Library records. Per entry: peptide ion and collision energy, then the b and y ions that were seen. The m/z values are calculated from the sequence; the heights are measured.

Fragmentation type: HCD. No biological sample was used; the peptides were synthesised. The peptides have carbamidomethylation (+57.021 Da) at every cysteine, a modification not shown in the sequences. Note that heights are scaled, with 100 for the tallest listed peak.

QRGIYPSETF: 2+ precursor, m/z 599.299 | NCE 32
#1 [166.0863,48] y1
#2 [267.1339,43] y2
#3 [285.1670,4] b2
#4 [309.6715,3] b5++
#5 [342.1884,2] b3
#6 [358.1979,7] b6++
#7 [401.7140,2] b7++
#8 [455.2725,19] b4
#9 [466.2352,2] b8++
#10 [516.7591,4] b9++
#11 [580.2613,14] y5
#12 [618.3358,100] b5
#13 [715.3886,1] b6
#14 [743.3246,2] y6
#15 [802.4206,21] b7
#16 [931.4632,69] b8
#17 [1032.5109,12] b9

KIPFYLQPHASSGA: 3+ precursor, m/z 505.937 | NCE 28
#1 [147.0764,45] y2
#2 [234.1084,5] y3
#3 [242.1863,43] b2
#4 [313.6483,4] y7++
#5 [325.1891,4] b5++
#6 [339.2391,4] b3
#7 [381.7311,9] b6++
#8 [434.2196,5] y9++
#9 [445.7604,4] b7++
#10 [486.3075,29] b4
#11 [529.2365,12] y6
#12 [562.8162,9] b9++
#13 [598.3348,15] b10++
#14 [626.2892,100] y7
#15 [637.8118,9] y12++
#16 [641.8508,12] b11++
#17 [649.3708,65] b5
#18 [685.3668,12] b12++
#19 [713.8775,34] b13++
#20 [754.3478,15] y8
#21 [762.4549,19] b6
#22 [867.4319,9] y9
#23 [890.5134,5] b7

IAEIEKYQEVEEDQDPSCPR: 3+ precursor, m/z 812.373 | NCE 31
#1 [175.1190,2] y1
#2 [185.1284,19] b2
#3 [272.1717,14] y2
#4 [308.6472,8] y5++
#5 [314.1711,17] b3
#6 [427.2551,3] b4
#7 [432.2024,4] y3
#8 [519.2344,7] y4
#9 [552.7822,3] b9++
#10 [556.2977,3] b5
#11 [616.2872,100] y5
#12 [684.3926,2] b6
#13 [731.3141,14] y6
#14 [847.4560,4] b7
#15 [859.3727,12] y7
#16 [940.4100,3] y15++
#17 [974.3996,13] y8
#18 [975.5146,3] b8
#19 [1004.9313,1] y16++
#20 [1103.4423,11] y9
#21 [1104.5571,9] b9
#22 [1125.9946,2] y18++
#23 [1161.5132,2] y19++
#24 [1203.6256,4] b10
#25 [1232.4849,11] y10
#26 [1331.5532,3] y11
#27 [1460.5958,1] y12
#28 [1461.7108,2] b12
#29 [1588.6544,2] y13
#30 [1751.7178,1] y14

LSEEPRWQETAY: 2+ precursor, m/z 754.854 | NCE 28
#1 [182.0812,67] y1
#2 [201.1234,36] b2
#3 [253.1183,64] y2
#4 [330.1660,14] b3
#5 [354.1660,15] y3
#6 [459.2086,28] b4
#7 [483.2086,7] y4
#8 [513.7538,11] b8++
#9 [525.7538,3] y8++
#10 [578.2751,28] b9++
#11 [628.7990,41] b10++
#12 [654.7964,2] y10++
#13 [664.3175,18] b11++
#14 [712.3624,12] b6
#15 [898.4418,13] b7
#16 [953.4476,5] y7
#17 [1026.5004,41] b8
#18 [1050.5004,100] y8
#19 [1155.5430,61] b9
#20 [1179.5430,22] y9
#21 [1256.5906,49] b10
#22 [1308.5854,24] y10
#23 [1327.6277,31] b11
#24 [1395.6176,20] y11

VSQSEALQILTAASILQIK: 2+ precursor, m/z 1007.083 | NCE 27
#1 [147.1128,6] y1
#2 [187.1077,1] b2
#3 [260.1969,13] y2
#4 [315.1663,5] b3
#5 [388.2554,17] y3
#6 [402.1983,8] b4
#7 [501.3395,31] y4
#8 [531.2409,10] b5
#9 [602.2780,22] b6
#10 [614.4236,9] y5
#11 [701.4556,30] y6
#12 [715.3621,25] b7
#13 [772.4927,39] y7
#14 [843.4207,17] b8
#15 [843.5298,27] y8
#16 [914.0330,1] y17++
#17 [944.5775,68] y9
#18 [956.5048,37] b9
#19 [1057.6616,100] y10
#20 [1069.5887,11] b10
#21 [1170.7456,59] y11
#22 [1241.6736,2] b12
#23 [1298.8042,62] y12
#24 [1312.7107,4] b13
#25 [1399.7427,1] b14
#26 [1411.8883,32] y13
#27 [1482.9254,25] y14
#28 [1611.9680,6] y15
#29 [1625.9109,1] b16
#30 [1699.0000,8] y16

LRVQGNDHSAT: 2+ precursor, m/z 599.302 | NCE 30
#1 [120.0655,2] y1
#2 [270.1924,1] b2
#3 [278.1347,2] y3
#4 [369.2609,5] b3
#5 [415.1936,5] y4
#6 [460.7385,61] b8++
#7 [497.3195,5] b4
#8 [504.2545,100] b9++
#9 [530.2205,2] y5
#10 [539.7731,56] b10++
#11 [554.3409,1] b5
#12 [668.3839,4] b6
#13 [701.2849,2] y7
#14 [783.4108,33] b7
#15 [920.4697,12] b8

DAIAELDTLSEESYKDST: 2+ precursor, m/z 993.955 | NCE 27
#1 [120.0655,3] y1
#2 [187.0713,30] b2
#3 [207.0975,6] y2
#4 [300.1554,100] b3
#5 [322.1245,3] y3
#6 [371.1925,53] b4
#7 [450.2195,55] y4
#8 [500.2351,72] b5
#9 [613.3192,36] b6
#10 [700.3148,35] y6
#11 [728.3461,10] b7
#12 [829.3938,39] b8
#13 [844.3809,3] y15++
#14 [890.9098,3] b16++
#15 [900.9229,3] y16++
#16 [934.4258,3] b17++
#17 [942.4778,12] b9
#18 [958.4000,18] y8
#19 [1029.5099,6] b10
#20 [1045.4320,65] y9
#21 [1158.5161,22] y10
#22 [1259.5637,22] y11
#23 [1287.5951,3] b12
#24 [1374.5907,49] y12
#25 [1487.6748,31] y13
#26 [1616.7174,20] y14
#27 [1687.7545,25] y15
#28 [1780.8124,3] b16
#29 [1800.8385,1] y16

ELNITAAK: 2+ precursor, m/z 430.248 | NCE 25
#1 [147.1128,15] y1
#2 [218.1499,17] y2
#3 [243.1339,8] b2
#4 [289.1870,27] y3
#5 [309.1845,7] y6++
#6 [357.1768,3] b3
#7 [365.7265,2] y7++
#8 [390.2347,100] y4
#9 [503.3188,27] y5
#10 [617.3617,65] y6
#11 [730.4457,3] y7

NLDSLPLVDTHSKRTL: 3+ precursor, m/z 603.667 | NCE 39
#1 [132.1019,5] y1
#2 [228.1343,46] b2
#3 [233.1496,4] y2
#4 [343.1612,14] b3
#5 [371.2219,11] y6++
#6 [389.2507,13] y3
#7 [421.7458,21] y7++
#8 [430.1932,6] b4
#9 [479.2592,16] y8++
#10 [517.3456,13] y4
#11 [528.7935,38] y9++
#12 [585.3355,23] y10++
#13 [604.3777,43] y5
#14 [633.8619,100] y11++
#15 [690.4039,5] y12++
#16 [733.9199,3] y13++
#17 [741.4366,30] y6
#18 [791.4334,4] y14++
#19 [842.4843,55] y7
#20 [957.5112,57] y8
#21 [1056.5796,42] y9
#22 [1169.6637,16] y10
#23 [1266.7164,42] y11